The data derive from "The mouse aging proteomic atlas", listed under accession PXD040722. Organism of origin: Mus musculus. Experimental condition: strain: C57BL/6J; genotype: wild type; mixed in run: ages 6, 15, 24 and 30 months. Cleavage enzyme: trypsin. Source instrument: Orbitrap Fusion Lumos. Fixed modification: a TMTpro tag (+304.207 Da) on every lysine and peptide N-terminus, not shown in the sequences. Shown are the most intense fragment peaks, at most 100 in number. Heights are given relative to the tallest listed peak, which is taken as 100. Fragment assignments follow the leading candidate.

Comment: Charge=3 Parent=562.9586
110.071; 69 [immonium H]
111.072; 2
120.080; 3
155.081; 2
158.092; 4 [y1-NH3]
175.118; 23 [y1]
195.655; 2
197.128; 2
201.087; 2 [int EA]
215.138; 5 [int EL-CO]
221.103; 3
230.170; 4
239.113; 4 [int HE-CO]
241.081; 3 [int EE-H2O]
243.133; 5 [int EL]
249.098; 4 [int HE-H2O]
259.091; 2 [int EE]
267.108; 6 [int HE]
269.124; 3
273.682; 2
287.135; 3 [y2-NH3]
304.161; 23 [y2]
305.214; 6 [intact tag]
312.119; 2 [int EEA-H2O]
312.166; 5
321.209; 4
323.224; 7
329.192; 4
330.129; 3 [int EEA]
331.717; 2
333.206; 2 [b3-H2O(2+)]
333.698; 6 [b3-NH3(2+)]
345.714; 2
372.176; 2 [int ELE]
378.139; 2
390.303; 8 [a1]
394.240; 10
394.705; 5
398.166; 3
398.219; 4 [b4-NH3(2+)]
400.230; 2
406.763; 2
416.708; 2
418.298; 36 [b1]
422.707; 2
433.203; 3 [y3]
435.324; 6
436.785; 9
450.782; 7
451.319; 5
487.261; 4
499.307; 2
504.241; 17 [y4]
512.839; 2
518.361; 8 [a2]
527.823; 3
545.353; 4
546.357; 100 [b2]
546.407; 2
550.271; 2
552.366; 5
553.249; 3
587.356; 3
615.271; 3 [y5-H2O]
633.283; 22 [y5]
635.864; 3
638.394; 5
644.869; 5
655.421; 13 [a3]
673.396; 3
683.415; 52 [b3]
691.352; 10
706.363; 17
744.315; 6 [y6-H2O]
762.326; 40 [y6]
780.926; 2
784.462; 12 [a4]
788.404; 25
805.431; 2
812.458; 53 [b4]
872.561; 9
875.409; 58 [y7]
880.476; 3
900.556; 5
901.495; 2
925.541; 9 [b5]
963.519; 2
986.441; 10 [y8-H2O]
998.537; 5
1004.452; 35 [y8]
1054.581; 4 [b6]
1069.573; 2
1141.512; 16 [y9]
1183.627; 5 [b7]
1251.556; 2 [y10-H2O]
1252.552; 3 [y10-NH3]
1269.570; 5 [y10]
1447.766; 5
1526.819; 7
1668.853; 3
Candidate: IQHELEEAEER
P(correct): 0.50
Runners-up: LQHELEEAEER - 0.50
The I/L forms fit the peaks equally well.
Precursor neutral mass: 1685.854 Da